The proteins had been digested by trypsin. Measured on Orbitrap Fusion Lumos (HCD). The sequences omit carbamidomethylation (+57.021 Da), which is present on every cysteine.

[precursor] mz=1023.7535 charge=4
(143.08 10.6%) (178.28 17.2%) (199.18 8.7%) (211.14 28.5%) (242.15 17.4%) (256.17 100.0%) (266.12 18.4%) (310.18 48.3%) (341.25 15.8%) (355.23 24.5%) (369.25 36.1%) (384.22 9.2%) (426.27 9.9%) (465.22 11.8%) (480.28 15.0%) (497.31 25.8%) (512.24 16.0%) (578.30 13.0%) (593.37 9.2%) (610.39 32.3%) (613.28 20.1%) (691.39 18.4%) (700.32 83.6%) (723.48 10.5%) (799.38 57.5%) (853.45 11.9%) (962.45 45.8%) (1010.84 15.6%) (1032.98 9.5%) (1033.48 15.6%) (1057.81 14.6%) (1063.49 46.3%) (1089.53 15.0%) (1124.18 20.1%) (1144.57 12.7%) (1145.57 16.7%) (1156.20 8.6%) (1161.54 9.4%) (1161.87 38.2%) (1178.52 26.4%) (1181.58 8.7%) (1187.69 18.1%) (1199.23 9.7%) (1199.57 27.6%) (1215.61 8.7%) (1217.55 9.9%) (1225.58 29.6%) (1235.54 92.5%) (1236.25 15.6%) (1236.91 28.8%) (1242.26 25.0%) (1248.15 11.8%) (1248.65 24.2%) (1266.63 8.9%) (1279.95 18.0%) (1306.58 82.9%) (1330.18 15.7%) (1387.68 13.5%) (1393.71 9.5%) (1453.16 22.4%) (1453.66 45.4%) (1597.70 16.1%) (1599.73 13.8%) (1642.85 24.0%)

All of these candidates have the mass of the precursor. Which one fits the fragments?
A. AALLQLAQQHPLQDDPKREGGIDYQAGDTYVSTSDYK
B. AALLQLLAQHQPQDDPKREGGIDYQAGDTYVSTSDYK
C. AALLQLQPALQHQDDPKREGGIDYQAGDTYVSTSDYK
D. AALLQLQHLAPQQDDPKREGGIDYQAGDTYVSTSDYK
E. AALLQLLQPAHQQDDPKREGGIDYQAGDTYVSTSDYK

B, which is AALLQLLAQHQPQDDPKREGGIDYQAGDTYVSTSDYK. Count of matched b and y ions: 22 for A, 25 for B, 22 for C, 22 for D and 23 for E.

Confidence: confident
What each peak is:
256.17 → b(3)
1235.54 → y(11)
700.32 → y(6)
1306.58 → y(12)
799.38 → y(7)
310.18 → y(2)
1063.49 → y(9)
962.45 → y(8)
1453.66 → y(26)^2+ isotope
369.25 → b(4)
610.39 → b(6)
1225.58 → y(22)^2+
1199.57 → y(32)^3+ isotope
1178.52 → y(10)
497.31 → b(5)
355.23 → internal LLQ
1248.65 → b(23)^2+ isotope
1642.85 → b(15)
1453.16 → y(26)^2+
613.28 → y(5)
266.12 → internal QH
1187.69 → b(11)
242.15 → internal LQ
1597.70 → y(14)
512.24 → y(4)
341.25 → a(4)
480.28 → b(5)-17
1248.15 → b(23)^2+
465.22 → internal AQHQ
143.08 → b(2)
723.48 → b(7)
426.27 → internal ALLQ
1199.23 → y(32)^3+
1393.71 → b(25)^2+
1161.54 → y(31)^3+
593.37 → b(6)-17